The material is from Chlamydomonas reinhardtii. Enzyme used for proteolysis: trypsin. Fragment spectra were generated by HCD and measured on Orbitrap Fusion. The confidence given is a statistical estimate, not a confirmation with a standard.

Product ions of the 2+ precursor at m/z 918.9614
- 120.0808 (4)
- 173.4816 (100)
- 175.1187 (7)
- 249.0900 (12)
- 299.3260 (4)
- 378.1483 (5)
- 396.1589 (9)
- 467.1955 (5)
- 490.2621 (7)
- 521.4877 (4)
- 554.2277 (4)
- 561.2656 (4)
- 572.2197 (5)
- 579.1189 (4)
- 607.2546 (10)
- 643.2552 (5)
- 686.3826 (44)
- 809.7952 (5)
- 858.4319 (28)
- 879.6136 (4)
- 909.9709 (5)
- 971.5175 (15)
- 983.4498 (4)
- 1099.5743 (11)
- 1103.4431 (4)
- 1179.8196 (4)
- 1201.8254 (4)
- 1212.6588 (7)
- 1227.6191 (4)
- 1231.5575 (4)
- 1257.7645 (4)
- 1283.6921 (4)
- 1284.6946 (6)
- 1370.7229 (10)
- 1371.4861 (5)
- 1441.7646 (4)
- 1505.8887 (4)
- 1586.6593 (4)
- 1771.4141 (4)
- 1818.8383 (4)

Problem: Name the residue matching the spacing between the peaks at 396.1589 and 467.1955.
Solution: The difference is 71.0366, which corresponds to alanine (A), residue mass 71.0371.

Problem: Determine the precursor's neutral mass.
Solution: Neutral mass: 1835.908 Da; formula: (m/z − 1.00728) × 2.

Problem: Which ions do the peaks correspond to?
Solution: y1 +R at 175.1187, y4 +SID at 490.2621, y6 +PV at 686.3826, y8 +GD at 858.4319, y9 +I at 971.5175, y10 +Q at 1099.5743, y11 +I at 1212.6588, y12 +A at 1283.6921, y13 +S at 1370.7229, y14 +A at 1441.7646, b2 +M(ox)T at 249.0900, b3 +F at 396.1589, b4 +A at 467.1955, b5 +S at 554.2277, b3-H2O at 378.1483, b6-CH4SO at 561.2656, b6-H2O at 607.2546, b12-NH3 at 1231.5575, imm(F) at 120.0808, y12 isotope at 1284.6946

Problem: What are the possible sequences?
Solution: M(ox)TFASAIQIGDPVSIDR
ID confidence: 99%

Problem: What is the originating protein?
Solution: threonine synthase (CHLRE_10g451900v5, A8HZZ1), residues 368 to 384.

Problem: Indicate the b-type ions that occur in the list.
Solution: b2, b3, b4 and b5.